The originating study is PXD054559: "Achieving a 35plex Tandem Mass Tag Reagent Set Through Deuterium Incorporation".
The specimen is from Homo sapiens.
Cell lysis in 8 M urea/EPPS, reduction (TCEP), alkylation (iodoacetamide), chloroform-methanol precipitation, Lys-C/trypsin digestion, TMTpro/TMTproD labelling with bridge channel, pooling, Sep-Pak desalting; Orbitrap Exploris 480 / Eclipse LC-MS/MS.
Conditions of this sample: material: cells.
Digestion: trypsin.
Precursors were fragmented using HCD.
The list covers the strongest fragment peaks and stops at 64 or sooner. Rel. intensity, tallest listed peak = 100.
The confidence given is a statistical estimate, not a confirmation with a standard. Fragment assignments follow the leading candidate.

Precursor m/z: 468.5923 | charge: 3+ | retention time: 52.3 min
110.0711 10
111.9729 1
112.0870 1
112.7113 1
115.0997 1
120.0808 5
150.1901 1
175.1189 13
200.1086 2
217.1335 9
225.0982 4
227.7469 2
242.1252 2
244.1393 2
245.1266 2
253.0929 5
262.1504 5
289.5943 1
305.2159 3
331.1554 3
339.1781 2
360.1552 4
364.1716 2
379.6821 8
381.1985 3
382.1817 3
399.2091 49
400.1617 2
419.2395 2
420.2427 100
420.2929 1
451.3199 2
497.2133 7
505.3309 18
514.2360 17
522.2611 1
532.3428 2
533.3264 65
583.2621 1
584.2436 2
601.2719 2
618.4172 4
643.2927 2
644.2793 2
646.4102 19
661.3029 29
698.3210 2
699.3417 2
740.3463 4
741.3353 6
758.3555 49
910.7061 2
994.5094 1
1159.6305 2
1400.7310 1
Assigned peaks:
* 420.2427 = b1+
* 533.3264 = b2+
* 758.3555 = y6+
* 399.2091 = y3+
* 661.3029 = y5+
* 646.4102 = b3+
* 505.3309 = a2+
* 514.2360 = y4+
* 175.1189 = y1+
* 110.0711 = imm H
* 379.6821 = y6++
* 497.2133 = y4-NH3+
* 741.3353 = y6-NH3+
* 262.1504 = y2+
* 253.0929 = int. DH
* 120.0808 = imm F
* 740.3463 = y6-H2O+
* 618.4172 = a3+
* 225.0982 = int. HS
* 360.1552 = int. PFD
* 381.1985 = y3-H2O+
* 305.2159 = cleaved tag
* 331.1554 = y5++
* 382.1817 = y3-NH3+
* 643.2927 = y5-H2O+
* 245.1266 = y2-NH3+
* 400.1617 = int. FDH
* 644.2793 = y5-NH3+
* 244.1393 = y2-H2O+
* 200.1086 = y3++
* 584.2436 = int. PFDHS
* 112.0870 = imm R-NH3
Putative peptide: (tmtpro)-DILPFDHSR (0.99)
PTMs: a TMTpro tag on the N-terminus; Chemical formula: C57[13C]7H99N15[15N]2O18; Monoisotopic mass: 1402.7530 Da; Precursor mass error: +1.5 ppm; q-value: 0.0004; Taxon: Homo sapiens; Neutral mass: 1402.755 Da; Stretches of unproven order: none